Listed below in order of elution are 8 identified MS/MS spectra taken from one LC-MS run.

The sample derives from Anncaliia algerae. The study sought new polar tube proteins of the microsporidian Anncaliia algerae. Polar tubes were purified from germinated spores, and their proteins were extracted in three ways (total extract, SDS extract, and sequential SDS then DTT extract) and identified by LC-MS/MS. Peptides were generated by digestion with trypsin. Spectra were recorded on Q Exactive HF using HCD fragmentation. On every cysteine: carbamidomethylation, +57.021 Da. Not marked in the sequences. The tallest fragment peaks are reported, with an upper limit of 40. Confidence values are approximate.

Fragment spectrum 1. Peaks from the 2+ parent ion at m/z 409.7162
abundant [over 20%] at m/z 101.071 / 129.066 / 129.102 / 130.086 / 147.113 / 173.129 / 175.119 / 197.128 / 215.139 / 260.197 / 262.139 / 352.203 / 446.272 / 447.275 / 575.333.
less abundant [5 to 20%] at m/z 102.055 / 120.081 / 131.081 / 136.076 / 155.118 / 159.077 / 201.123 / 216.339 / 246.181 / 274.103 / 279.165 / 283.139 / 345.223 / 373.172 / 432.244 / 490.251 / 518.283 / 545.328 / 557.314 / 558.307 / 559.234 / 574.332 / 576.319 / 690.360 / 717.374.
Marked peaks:
* 147.113 = y1 +K
* 246.181 = y2 +V
* 432.244 = y4 +GE
* 545.328 = y5 +I
* 717.374 = y7 +GD
* 159.077 = b2 +TG
* 274.103 = b3 +D
* 129.102 = y1-H2O
* 130.086 = y1-NH3
* 131.081 = a2
* 102.055 = imm(E)
ID: TGDIGEVK
Confidence in the match: strong
Chemical formula: C34H59N9O14
Precursor error: -0.4 ppm
Intensity explained: 32%
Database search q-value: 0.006
Species: Anncaliia algerae
Precursor neutral mass: 817.418 Da

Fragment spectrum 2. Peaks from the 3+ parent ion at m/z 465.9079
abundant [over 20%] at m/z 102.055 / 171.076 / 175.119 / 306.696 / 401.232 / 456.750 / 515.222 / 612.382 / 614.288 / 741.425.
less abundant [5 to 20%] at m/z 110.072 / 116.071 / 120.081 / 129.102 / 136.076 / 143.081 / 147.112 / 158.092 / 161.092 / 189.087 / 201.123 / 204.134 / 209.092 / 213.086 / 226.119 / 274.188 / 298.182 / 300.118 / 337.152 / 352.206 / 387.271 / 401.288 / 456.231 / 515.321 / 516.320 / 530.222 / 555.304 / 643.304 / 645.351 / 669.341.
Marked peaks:
* 175.119 = y1 +R
* 456.231 = y4 +SGH
* 555.304 = y5 +V
* 669.341 = y6 +N
* 515.222 = b5
* 614.288 = b6 +V
* 158.092 = y1-NH3
* 110.072 = imm(H)
ID: GRADDVINVSGHR
Confidence in the match: very strong
Chemical formula: C56H94N22O20
Precursor error: +0.3 ppm
Intensity explained: 21%
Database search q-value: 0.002
Species: Anncaliia algerae
Precursor neutral mass: 1394.702 Da

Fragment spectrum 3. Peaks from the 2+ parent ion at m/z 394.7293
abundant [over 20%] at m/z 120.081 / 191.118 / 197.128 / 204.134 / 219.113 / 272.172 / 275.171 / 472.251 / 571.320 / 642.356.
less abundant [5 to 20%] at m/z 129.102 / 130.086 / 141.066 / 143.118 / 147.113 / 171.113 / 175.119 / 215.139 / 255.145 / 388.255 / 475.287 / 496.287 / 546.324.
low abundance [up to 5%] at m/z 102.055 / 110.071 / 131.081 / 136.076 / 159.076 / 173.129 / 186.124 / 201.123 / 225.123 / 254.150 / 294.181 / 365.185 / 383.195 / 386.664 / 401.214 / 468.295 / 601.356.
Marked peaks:
* 147.113 = y1 +K
* 204.134 = y2 +G
* 275.171 = y3 +A
* 388.255 = y4 +L
* 475.287 = y5 +S
* 546.324 = y6 +A
* 129.102 = y1-H2O
* 130.086 = y1-NH3
* 186.124 = y2-H2O
* 225.123 = b2-H2O
* 383.195 = b4-H2O
* 102.055 = a1
* 215.139 = a2
ID: ELASLAGK
Confidence in the match: very strong
Chemical formula: C34H61N9O12
Precursor error: +0.1 ppm
Intensity explained: 25%
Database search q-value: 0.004
Species: Anncaliia algerae
Precursor neutral mass: 787.444 Da

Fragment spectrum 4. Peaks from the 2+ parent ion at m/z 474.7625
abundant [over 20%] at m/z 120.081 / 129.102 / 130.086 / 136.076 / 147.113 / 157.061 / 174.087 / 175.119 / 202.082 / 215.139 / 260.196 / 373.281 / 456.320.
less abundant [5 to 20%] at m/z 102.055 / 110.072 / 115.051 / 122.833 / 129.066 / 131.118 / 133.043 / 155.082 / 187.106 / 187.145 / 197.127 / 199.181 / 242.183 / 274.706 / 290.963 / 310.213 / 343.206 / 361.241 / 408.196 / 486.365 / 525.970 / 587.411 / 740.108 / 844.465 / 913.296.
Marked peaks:
* 147.113 = y1 +K
* 260.196 = y2 +I
* 373.281 = y3 +L
* 486.365 = y4 +I
* 587.411 = y5 +T
* 202.082 = b2 +NS
* 129.102 = y1-H2O
* 130.086 = y1-NH3
* 174.087 = a2
* 133.043 = imm(C(cam))
ID: NSCTILIK
Confidence in the match: strong
Chemical formula: C40H73N11O13S
Precursor error: -0.6 ppm
Intensity explained: 51%
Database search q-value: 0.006
Species: Anncaliia algerae
Precursor neutral mass: 947.510 Da

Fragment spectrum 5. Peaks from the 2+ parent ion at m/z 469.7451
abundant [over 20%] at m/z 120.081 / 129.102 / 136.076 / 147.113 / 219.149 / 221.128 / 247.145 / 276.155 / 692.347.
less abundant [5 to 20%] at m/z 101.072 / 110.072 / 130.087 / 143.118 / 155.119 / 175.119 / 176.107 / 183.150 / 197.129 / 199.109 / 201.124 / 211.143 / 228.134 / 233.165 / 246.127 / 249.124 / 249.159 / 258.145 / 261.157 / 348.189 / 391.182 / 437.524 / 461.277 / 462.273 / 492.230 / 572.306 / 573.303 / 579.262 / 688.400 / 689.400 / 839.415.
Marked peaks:
* 147.113 = y1 +K
* 276.155 = y2 +E
* 391.182 = y3 +D
* 492.230 = y4 +T
* 579.262 = y5 +S
* 692.347 = y6 +L
* 839.415 = y7 +F
* 247.145 = b2 +VF
* 129.102 = y1-H2O
* 130.087 = y1-NH3
* 258.145 = y2-H2O
* 219.149 = a2
* 201.124 = int(LS)
* 120.081 = imm(F)
ID: VFLSTDEK
Confidence in the match: very strong
Chemical formula: C42H67N9O15
Precursor error: -0.0 ppm
Intensity explained: 56%
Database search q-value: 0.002
Species: Anncaliia algerae
Precursor neutral mass: 937.476 Da

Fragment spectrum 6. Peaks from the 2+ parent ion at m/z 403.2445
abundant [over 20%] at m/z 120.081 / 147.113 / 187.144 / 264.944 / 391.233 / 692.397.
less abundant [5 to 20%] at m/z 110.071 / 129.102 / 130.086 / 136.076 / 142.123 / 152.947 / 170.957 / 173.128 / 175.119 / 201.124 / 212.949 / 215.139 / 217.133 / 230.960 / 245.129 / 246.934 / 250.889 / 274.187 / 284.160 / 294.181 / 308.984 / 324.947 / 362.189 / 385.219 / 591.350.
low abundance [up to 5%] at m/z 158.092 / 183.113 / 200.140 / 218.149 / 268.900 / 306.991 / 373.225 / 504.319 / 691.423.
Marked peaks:
* 147.113 = y1 +K
* 294.181 = y2 +F
* 391.233 = y3 +P
* 504.319 = y4 +I
* 591.350 = y5 +S
* 692.397 = y6 +T
* 215.139 = b2 +IT
* 129.102 = y1-H2O
* 130.086 = y1-NH3
* 373.225 = y3-H2O
* 284.160 = b3-H2O
* 187.144 = a2
* 173.128 = int(SI-CO)
* 183.113 = int(SI-H2O)
* 201.124 = int(SI)
* 217.133 = int(PF-CO)
* 245.129 = int(PF)
* 120.081 = imm(F)
ID: ITSIPFK
Confidence in the match: strong
Chemical formula: C39H64N8O10
Precursor error: -0.1 ppm
Intensity explained: 61%
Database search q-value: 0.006
Precursor neutral mass: 804.474 Da

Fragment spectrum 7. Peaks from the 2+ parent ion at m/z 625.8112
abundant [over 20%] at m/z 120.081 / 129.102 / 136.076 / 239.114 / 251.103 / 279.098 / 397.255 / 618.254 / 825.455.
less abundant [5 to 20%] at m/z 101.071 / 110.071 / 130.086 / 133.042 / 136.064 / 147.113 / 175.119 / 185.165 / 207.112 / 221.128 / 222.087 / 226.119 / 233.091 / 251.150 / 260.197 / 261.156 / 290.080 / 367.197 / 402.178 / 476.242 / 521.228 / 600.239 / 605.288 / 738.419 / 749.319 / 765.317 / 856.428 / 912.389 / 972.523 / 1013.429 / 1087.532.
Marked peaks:
* 147.113 = y1 +K
* 260.197 = y2 +I
* 397.255 = y3 +H
* 738.419 = y6 +NNI
* 825.455 = y7 +S
* 972.523 = y8 +F
* 279.098 = b2 +YD
* 129.102 = y1-H2O
* 130.086 = y1-NH3
* 251.103 = a2
* 251.150 = int(IH)
* 110.071 = imm(H)
* 120.081 = imm(F)
* 136.076 = imm(Y)
ID: YDFSNNIHIK
Confidence in the match: very strong
Chemical formula: C57H83N15O17
Precursor error: -1.0 ppm
Intensity explained: 57%
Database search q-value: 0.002
Species: Anncaliia algerae
Precursor neutral mass: 1249.608 Da

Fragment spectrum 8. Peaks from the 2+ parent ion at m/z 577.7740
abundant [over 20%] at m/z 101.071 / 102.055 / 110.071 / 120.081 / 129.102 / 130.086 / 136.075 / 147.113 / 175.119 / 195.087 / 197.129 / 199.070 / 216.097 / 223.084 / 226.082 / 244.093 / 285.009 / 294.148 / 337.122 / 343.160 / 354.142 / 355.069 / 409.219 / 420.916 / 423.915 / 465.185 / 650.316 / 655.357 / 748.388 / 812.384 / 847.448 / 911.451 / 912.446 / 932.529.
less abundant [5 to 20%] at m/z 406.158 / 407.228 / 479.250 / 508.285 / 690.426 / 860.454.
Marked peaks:
* 147.113 = y1 +K
* 294.148 = y2 +M[+15.9949]
* 407.228 = y3 +L
* 812.384 = y6 +FEE
* 911.451 = y7 +V
* 244.093 = b2 +NE
* 343.160 = b3 +V
* 129.102 = y1-H2O
* 130.086 = y1-NH3
* 748.388 = y6-CH4SO
* 847.448 = y7-CH4SO
* 226.082 = b2-H2O
* 216.097 = a2
* 406.158 = int(FEE)
* 102.055 = imm(E)
* 120.081 = imm(F)
* 912.446 = y7+i
ID: NEVFEELM[+15.9949]K
Confidence in the match: strong
Chemical formula: C50H79N11O18S
Precursor error: +0.8 ppm
Intensity explained: 51%
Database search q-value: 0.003
Species: Anncaliia algerae
Precursor neutral mass: 1153.533 Da